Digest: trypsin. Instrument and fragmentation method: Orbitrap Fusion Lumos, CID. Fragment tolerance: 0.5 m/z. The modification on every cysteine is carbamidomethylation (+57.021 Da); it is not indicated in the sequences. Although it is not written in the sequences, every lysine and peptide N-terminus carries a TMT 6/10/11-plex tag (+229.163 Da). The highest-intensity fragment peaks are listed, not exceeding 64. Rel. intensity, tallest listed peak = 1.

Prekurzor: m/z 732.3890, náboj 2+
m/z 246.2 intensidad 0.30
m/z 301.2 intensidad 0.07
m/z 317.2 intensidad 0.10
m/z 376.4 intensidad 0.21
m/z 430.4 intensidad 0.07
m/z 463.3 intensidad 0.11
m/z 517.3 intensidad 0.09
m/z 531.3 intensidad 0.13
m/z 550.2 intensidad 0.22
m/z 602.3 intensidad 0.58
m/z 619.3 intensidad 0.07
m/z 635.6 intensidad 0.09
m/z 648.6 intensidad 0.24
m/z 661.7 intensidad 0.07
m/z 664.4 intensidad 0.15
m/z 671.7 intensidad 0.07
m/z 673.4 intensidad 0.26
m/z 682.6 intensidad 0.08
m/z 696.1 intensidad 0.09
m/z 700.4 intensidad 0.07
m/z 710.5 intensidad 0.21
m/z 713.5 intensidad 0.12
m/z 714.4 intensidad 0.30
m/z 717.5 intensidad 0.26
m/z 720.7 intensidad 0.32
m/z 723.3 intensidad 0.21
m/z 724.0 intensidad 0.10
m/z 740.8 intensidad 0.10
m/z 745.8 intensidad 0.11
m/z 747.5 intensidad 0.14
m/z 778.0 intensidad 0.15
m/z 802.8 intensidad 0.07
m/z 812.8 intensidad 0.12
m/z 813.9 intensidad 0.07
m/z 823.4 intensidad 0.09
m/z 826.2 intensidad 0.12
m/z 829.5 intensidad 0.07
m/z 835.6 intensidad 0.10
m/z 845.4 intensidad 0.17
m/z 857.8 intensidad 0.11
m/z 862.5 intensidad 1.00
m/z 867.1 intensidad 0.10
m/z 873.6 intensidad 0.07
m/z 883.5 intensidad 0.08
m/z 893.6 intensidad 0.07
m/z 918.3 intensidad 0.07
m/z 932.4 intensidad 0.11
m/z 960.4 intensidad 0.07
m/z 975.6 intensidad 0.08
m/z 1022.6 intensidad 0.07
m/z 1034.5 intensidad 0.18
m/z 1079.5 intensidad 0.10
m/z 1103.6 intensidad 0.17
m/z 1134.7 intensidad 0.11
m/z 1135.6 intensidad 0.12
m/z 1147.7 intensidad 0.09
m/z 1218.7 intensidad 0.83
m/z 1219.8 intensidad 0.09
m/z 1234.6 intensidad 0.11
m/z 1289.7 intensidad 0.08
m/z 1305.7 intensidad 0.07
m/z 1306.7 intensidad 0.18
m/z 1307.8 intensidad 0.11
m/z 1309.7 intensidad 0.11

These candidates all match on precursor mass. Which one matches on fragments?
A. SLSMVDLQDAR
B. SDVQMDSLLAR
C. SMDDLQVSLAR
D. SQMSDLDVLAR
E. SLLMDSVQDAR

Pick A, SLSMVDLQDAR. Series b and y, matched ions: 16 for A, 7 for B, 6 for C, 6 for D and 10 for E.

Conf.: high, 99%
Explained peaks: 246.2 -> y2; 317.2 -> b1; 430.4 -> b2; 517.3 -> b3; 602.3 -> y5; 700.4 -> y6-NH3; 717.5 -> y6; 723.3 -> p-H2O 2+; 747.5 -> b5; 862.5 -> b6; 975.6 -> b7; 1034.5 -> y9; 1103.6 -> b8; 1147.7 -> y10; 1218.7 -> b9; 1219.8 -> b9 M+1; 1289.7 -> b10